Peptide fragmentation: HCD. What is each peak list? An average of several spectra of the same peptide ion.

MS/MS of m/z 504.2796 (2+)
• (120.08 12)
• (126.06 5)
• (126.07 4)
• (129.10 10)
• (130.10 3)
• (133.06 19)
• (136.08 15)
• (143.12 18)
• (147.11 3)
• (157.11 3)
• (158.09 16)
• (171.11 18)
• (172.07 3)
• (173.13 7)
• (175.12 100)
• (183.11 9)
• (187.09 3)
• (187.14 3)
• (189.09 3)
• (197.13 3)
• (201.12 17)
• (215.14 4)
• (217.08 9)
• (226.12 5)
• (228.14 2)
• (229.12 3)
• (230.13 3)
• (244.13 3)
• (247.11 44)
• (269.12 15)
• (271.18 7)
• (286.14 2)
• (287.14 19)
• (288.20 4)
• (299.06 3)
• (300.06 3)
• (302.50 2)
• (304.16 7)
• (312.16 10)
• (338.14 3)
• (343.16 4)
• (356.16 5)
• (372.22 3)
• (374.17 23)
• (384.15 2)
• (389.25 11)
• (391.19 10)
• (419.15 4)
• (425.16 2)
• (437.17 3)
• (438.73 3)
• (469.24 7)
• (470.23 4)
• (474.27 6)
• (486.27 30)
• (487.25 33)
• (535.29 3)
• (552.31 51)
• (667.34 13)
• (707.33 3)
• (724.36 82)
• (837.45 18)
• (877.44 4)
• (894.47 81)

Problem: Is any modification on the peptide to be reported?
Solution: No, there is none to report.

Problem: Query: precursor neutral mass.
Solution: Subtract 1.00728 from the m/z and multiply the result by 2: 1006.545 Da.

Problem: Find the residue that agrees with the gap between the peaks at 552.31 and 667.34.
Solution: The separation is 115.03, consistent with aspartate (D) at residue mass 115.03.

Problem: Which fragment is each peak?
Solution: 175.12 is y1 +R; 288.20 is y2 +I; 389.25 is y3 +T; 552.31 is y4 +Y; 667.34 is y5 +D; 724.36 is y6 +G; 837.45 is y7 +I; 894.47 is y8 +G; 171.11 is b2 +IG; 157.11 is y1-H2O; 158.09 is y1-NH3; 271.18 is y2-NH3; 372.22 is y3-NH3; 535.29 is y4-NH3; 707.33 is y6-NH3; 877.44 is y8-NH3; 438.73 is y8-H2O++; 143.12 is a2; 187.14 is int(TI-CO); 197.13 is int(TI-H2O); 215.14 is int(TI); 228.14 is int(GIG); 286.14 is int(IGD); 343.16 is int(GIGD); 437.17 is int(GDYT); 136.08 is imm Y

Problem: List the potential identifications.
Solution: IGIGDYTIR (99%)

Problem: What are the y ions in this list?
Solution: y1, y2, y3, y4, y5, y6, y7 and y8.

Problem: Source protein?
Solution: Gamma-glutamyl phosphate reductase (proA, P07004), residues 408 to 416.

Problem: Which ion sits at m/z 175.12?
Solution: m/z 175.12 is y1: the last residue (R), charge 1+.